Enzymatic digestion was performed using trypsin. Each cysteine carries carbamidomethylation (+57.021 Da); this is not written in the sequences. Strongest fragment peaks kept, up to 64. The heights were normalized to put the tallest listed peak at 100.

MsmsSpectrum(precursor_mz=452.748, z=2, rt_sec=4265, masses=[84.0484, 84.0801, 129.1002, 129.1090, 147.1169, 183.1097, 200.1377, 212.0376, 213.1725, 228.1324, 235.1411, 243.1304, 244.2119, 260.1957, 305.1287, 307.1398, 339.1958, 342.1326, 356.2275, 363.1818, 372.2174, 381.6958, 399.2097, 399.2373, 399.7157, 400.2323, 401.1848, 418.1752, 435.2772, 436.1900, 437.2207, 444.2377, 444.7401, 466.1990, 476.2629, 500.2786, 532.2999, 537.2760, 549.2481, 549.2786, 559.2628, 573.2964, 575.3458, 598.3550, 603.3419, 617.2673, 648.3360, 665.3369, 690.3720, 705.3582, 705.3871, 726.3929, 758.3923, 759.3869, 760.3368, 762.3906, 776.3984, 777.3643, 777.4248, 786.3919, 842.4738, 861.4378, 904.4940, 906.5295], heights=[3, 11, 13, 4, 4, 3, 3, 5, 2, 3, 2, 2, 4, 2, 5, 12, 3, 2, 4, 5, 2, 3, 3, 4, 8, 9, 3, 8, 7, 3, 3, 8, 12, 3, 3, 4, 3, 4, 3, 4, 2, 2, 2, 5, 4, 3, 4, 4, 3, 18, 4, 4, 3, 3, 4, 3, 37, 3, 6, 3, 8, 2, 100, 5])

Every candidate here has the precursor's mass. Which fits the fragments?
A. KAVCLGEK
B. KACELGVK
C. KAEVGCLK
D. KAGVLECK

Choose D, KAGVLECK. Number of matched b and y ions: 4 for A, 4 for B, 5 for C and 10 for D.

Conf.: confident
Peak assignments: {"y2+ +CK": 307.1398, "y3+ +E": 436.1900, "y4+ +L": 549.2786, "y5+ +V": 648.3360, "y6+ +G": 705.3582, "y7+ +A": 776.3984, "b2+ +KA": 200.1377, "b4+ +GV": 356.2275, "b6+ +LE": 598.3550, "b7+ +C": 758.3923, "y3-H2O+": 418.1752, "b2-NH3+": 183.1097, "precursor-NH3++": 444.2377, "precursor+": 904.4940, "AGV internal": 228.1324, "immonium K-NH3": 84.0801}